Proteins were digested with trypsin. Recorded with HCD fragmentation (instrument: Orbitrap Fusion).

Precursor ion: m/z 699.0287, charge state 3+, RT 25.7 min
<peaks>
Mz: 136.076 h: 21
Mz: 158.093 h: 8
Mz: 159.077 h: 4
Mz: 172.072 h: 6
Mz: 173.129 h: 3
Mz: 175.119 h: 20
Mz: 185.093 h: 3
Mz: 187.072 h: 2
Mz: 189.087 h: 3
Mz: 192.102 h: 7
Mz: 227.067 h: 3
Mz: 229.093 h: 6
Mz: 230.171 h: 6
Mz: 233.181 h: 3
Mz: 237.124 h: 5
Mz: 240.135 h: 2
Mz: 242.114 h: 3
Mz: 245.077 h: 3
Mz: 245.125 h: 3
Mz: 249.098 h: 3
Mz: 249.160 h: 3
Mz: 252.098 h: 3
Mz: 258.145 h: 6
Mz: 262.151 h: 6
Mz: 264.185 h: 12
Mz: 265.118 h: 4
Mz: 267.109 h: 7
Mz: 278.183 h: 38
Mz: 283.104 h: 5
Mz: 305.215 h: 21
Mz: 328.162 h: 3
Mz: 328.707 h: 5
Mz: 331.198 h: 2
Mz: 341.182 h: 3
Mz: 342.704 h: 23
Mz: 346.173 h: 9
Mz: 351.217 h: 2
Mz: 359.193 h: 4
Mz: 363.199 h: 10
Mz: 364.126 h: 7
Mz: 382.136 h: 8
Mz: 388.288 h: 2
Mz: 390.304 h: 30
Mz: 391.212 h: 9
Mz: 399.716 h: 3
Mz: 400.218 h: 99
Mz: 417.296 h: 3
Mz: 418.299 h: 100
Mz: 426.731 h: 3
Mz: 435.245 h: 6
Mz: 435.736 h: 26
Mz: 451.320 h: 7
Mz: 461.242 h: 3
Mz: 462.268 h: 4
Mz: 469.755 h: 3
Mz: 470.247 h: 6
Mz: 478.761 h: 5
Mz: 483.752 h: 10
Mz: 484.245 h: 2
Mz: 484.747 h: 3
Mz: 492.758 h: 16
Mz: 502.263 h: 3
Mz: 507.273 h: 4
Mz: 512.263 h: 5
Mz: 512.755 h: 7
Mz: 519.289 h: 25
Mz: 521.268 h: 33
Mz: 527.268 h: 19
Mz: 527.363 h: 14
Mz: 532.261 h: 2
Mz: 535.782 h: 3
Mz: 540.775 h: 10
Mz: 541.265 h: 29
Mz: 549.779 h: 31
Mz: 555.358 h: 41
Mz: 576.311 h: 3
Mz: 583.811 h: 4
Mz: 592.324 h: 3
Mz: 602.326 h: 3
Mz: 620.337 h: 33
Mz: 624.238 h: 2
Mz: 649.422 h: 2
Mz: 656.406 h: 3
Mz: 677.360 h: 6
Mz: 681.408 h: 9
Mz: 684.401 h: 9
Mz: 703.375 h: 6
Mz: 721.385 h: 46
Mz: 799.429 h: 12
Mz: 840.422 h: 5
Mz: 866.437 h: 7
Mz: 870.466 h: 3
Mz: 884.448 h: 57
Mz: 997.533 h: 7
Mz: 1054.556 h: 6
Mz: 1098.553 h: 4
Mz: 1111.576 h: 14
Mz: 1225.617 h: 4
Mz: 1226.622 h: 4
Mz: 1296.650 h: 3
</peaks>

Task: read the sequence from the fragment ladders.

Precursor (3+) at m/z 699.0287: neutral mass 2094.064 Da.

y ions, from the C-terminus, starting at water plus a proton (19.018):
y1 175.119: +156.101 = R
y2 262.151: +87.032 = S
y3 363.199: +101.048 = T
y4 462.268: +99.069 = V
y5 519.289: +57.021 = G
y6 620.337: +101.048 = T
y7 721.385: +101.048 = T
y8 884.448: +163.063 = Y
y9 997.533: +113.085 = L/I
y10 1054.556: +57.023 = G
y11 1111.576: +57.020 = G
y12 1225.617: +114.041 = N
y13 1296.650: +71.033 = A
From the last y ion to the whole peptide (MH+): 798.42 = residues left unassigned

b series read N-terminus first; origin at a proton (1.007):
b1 418.299: +417.292 = L/I with the terminal +304.21
b2 555.358: +137.059 = H
b3 684.401: +129.043 = E
b4 799.429: +115.028 = D
b5 870.466: +71.037 = A
b? 1098.553: +228.087 = a gap (could be M + P, or N + N, in either order)

The peptide (tmtpro)-IHEDANGGIYTTGVTSR is the match, with a theoretical mass of 2094.067 Da. Note that the steps do not separate L from I.

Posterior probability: 99%
What each peak is:
* 136.076 = imm(Y)
* 158.093 = y1-NH3
* 159.077 = internal TG
* 172.072 = internal NG
* 175.119 = y1
* 187.072 = internal DA
* 189.087 = internal TS
* 227.067 = internal ED-H2O
* 229.093 = internal NGG
* 237.124 = internal YT-CO
* 240.135 = internal TGV-H2O
* 245.077 = internal ED
* 245.125 = y2-NH3
* 249.098 = internal HE-H2O
* 258.145 = internal TGV
* 262.151 = y2
* 265.118 = internal YT
* 267.109 = internal HE
* 278.183 = b2²⁺
* 305.215 = tag ion
* 342.704 = b3²⁺
* 346.173 = y3-NH3
* 359.193 = internal TTGV
* 363.199 = y3
* 364.126 = internal HED-H2O
* 382.136 = internal HED
* 390.304 = a1
* 391.212 = b4-H2O²⁺
* 400.218 = b4²⁺
* 418.299 = b1
* 426.731 = b5-H2O²⁺
* 435.736 = b5²⁺
* 462.268 = y4
* 483.752 = b6-H2O²⁺
* 484.245 = b6-NH3²⁺
* 484.747 = b6-NH3²⁺ iso1
* 492.758 = b6²⁺
* 502.263 = y5-NH3
* 512.263 = b7-H2O²⁺
* 512.755 = b7-NH3²⁺
* 519.289 = y5
* 521.268 = b7²⁺
* 527.363 = a2
* 540.775 = b8-H2O²⁺
* 541.265 = b8-NH3²⁺
* 549.779 = b8²⁺
* 555.358 = b2
* 602.326 = y6-H2O
* 620.337 = y6
* 656.406 = a3
* 684.401 = b3
* 703.375 = y7-H2O
* 721.385 = y7
* 799.429 = b4
* 866.437 = y8-H2O
* 870.466 = b5
* 884.448 = y8
* 997.533 = y9
* 1054.556 = y10
* 1098.553 = b8
* 1111.576 = y11
* 1225.617 = y12
* 1226.622 = y12 iso1
* 1296.650 = y13